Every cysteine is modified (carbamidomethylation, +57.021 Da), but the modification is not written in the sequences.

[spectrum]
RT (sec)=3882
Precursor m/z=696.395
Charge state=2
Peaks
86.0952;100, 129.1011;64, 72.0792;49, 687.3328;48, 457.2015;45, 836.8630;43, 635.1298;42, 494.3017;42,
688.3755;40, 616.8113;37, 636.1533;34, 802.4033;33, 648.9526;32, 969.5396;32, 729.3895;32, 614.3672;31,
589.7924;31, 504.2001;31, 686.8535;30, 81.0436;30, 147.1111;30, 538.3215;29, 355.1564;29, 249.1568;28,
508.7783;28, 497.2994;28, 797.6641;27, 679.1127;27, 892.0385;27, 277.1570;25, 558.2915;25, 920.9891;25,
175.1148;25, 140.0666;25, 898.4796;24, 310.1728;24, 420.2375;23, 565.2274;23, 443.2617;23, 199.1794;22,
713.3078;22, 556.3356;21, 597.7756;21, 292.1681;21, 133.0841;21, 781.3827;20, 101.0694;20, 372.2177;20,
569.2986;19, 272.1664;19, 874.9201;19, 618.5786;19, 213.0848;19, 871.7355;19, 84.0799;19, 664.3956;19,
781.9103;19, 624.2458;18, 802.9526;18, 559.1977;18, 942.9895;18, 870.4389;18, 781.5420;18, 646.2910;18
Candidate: KGGLSIGDVAAIYK (strong)
Share of listed intensity explained: 26% | Bonds covered: 7 of 13 | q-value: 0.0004 | Protein: Mitochondrial outer membrane protein porin 2 (L484_009397, W9RIY9) | Protein positions: 48-61 | Precursor neutral mass: 1390.775 Da | Order taken from the database: K1-S5, G7-D8, V9-A10
Annotated peaks:
- Imm-V, 72.0792
- Imm-K-NH3, 84.0799
- Imm-L/I, 86.0952
- y1-H2O, 129.1011
- y1, 147.1111
- y2, 310.1728
- b5, 443.2617
- y4, 494.3017
- b6-H2O, 538.3215
- b6, 556.3356
- y6, 664.3956
- b10, 898.4796
- b11, 969.5396

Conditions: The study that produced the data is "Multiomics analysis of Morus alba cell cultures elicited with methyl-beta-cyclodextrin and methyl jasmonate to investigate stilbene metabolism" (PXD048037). The sample is from Morus alba. The sample: material: suspension culture cells; extract: total protein, phenol extraction, tryptic digest. For digestion, trypsin was used. How were the spectra acquired? On 6550 iFunnel Q-TOF LC/MS, using CID.